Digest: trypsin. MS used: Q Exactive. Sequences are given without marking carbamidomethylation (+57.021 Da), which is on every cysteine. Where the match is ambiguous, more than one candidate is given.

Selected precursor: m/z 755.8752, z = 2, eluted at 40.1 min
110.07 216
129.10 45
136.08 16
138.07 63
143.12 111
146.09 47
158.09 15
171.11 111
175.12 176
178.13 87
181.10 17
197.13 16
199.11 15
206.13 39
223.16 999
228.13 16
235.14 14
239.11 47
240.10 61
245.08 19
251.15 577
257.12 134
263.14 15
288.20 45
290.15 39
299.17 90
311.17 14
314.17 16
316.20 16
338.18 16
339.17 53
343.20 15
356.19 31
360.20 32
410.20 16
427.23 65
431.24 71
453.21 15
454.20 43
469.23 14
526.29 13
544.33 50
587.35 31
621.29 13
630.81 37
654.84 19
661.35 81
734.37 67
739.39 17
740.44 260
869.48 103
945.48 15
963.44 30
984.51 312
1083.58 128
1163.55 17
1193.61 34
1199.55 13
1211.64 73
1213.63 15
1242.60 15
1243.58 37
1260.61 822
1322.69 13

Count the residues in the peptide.
13 residues long.

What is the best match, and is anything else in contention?
HIPTVNDITTEDR - 0.90

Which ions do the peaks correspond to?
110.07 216 imm. H
129.10 45 unassigned
136.08 16 unassigned
138.07 63 unassigned
143.12 111 unassigned
146.09 47 unassigned
158.09 15 y1-NH3
171.11 111 unassigned
175.12 176 y1
178.13 87 unassigned
181.10 17 internal PT-H2O
197.13 16 unassigned
199.11 15 internal PT
206.13 39 unassigned
223.16 999 a2
228.13 16 unassigned
235.14 14 unassigned
239.11 47 unassigned
240.10 61 unassigned
245.08 19 internal ED
251.15 577 b2
257.12 134 unassigned
263.14 15 unassigned
288.20 45 unassigned
290.15 39 y2
299.17 90 unassigned
311.17 14 unassigned
314.17 16 unassigned
316.20 16 unassigned
338.18 16 unassigned
339.17 53 unassigned
343.20 15 unassigned
356.19 31 unassigned
360.20 32 unassigned
410.20 16 unassigned
427.23 65 unassigned
431.24 71 b4-H2O
453.21 15 unassigned
454.20 43 unassigned
469.23 14 unassigned
526.29 13 unassigned
544.33 50 unassigned
587.35 31 unassigned
621.29 13 y5
630.81 37 y11++
654.84 19 unassigned
661.35 81 unassigned
734.37 67 y6
739.39 17 unassigned
740.44 260 unassigned
869.48 103 unassigned
945.48 15 unassigned
963.44 30 y8
984.51 312 unassigned
1083.58 128 unassigned
1163.55 17 y10
1193.61 34 unassigned
1199.55 13 unassigned
1211.64 73 unassigned
1213.63 15 unassigned
1242.60 15 y11-H2O
1243.58 37 y11-NH3
1260.61 822 y11
1322.69 13 unassigned
Looks chimeric with: AVQQVDEPVLANAR (2+, m/z 755.41): 171.11 = b2; 299.17 = b3; 360.20 = y3; 427.23 = b4; 526.29 = b5; 740.44 = y7; 869.48 = y8; 984.51 = y9; 1083.58 = y10; 1211.64 = y11